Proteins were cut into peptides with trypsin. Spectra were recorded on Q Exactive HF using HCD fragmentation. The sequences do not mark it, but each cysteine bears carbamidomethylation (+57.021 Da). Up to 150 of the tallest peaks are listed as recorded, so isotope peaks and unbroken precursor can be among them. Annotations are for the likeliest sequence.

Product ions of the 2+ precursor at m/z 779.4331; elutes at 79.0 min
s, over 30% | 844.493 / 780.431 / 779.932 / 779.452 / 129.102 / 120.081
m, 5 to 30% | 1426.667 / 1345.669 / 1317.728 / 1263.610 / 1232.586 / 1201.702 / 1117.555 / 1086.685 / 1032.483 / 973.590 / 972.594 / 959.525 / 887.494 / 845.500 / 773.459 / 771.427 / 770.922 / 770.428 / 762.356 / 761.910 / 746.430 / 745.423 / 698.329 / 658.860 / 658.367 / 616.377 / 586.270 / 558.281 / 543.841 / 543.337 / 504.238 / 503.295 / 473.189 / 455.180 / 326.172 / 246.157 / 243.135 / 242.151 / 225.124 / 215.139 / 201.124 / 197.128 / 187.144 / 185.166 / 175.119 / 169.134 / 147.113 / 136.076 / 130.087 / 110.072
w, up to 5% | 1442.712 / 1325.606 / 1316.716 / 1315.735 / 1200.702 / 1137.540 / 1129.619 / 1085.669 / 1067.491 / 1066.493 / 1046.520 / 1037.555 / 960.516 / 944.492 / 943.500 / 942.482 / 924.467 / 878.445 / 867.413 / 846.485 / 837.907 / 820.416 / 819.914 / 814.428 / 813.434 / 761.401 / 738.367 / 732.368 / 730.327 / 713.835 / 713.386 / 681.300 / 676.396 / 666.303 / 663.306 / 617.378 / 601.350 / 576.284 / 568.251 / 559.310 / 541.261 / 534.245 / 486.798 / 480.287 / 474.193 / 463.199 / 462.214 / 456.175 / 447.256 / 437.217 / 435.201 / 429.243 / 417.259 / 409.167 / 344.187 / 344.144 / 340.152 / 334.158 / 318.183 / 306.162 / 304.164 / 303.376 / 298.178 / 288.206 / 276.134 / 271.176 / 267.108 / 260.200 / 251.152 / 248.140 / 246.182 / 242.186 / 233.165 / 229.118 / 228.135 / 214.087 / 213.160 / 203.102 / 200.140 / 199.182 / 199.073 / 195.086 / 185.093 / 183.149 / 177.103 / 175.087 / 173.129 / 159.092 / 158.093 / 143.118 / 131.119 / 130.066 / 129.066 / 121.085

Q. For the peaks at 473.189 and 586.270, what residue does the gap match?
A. It works out to 113.081, which fits leucine or isoleucine (L/I) (residue mass 113.084).

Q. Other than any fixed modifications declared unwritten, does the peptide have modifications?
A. Yes, this peptide has deamidation on Q1.

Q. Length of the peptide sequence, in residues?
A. It contains 13 residues.

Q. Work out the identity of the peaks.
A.
| m/z | ion |
|---|---|
| 175.119 | y1 +R |
| 288.206 | y2 +L |
| 503.295 | y4 +SQ |
| 616.377 | y5 +L |
| 745.423 | y6 +E |
| 844.493 | y7 +V |
| 972.594 | y8 +K |
| 486.798 | y8++ |
| 1085.669 | y9 +L |
| 543.337 | y9++ |
| 1200.702 | y10 +D |
| 1315.735 | y11 +D |
| 658.367 | y11++ |
| 243.135 | b2 +Q(deam)L |
| 473.189 | b4 +DD |
| 586.270 | b5 +L |
| 813.434 | b7 +KV |
| 942.482 | b8 +E |
| 158.093 | y1-NH3 |
| 271.176 | y2-NH3 |
| 225.124 | b2-H2O |
| 340.152 | b3-H2O |
| 455.180 | b4-H2O |
| 924.467 | b8-H2O |
| 1037.555 | b9-H2O |
| 215.139 | a2 |
| 558.281 | a5 |
| 770.428 | precursor-H2O++ |
| 344.144 | int. LDD |
| 474.193 | b4 M+1 |
| 543.841 | y9++ M+1 |
| 617.378 | y5 M+1 |
| 746.430 | y6 M+1 |
| 845.500 | y7 M+1 |
| 973.590 | y8 M+1 |
| 1201.702 | y10 M+1 |

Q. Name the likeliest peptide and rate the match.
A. Q(deam)LDDLKVELSQLR
Est. probability: 0.99

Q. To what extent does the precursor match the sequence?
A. The m/z should be 779.4278 in theory, so the error is +6.8 ppm.

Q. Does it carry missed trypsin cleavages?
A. 1 in total, after K6.

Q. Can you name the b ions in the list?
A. b2, b4, b5, b7 and b8.